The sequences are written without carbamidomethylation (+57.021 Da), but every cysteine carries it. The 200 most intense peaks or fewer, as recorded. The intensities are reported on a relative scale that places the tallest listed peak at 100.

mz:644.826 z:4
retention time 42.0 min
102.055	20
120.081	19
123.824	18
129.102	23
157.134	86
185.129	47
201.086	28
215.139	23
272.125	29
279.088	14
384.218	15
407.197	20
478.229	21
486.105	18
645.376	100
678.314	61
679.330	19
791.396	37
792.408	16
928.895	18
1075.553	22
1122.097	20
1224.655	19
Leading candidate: AIAQVGTISANSDSSVGNIIAEAMEK [probable]
Molecular formula: C107H182N30O41S
Matched intensity: 60%
Cleavages seen: 6 of 25
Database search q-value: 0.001
Fragment ions: 407.197 y3; 478.229 y4; 678.314 y6; 791.396 y7; 1075.553 y10; 185.129 b2; 129.102 y1-H2O; 157.134 a2; 201.086 internal AE; 215.139 internal TI; 272.125 internal AEA; 102.055 imm E

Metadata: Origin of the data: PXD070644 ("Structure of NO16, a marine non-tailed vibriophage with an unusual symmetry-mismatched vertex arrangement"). Organisms in this study: Vibrio anguillarum and Elsinorevirus NO16. Recorded for this sample: material: SDS-PAGE gel band (60 kDa) of purified phage preparation; extract: in-gel trypsin digestion. Proteolytic enzyme: trypsin. These are HCD spectra acquired on Orbitrap Exploris 240.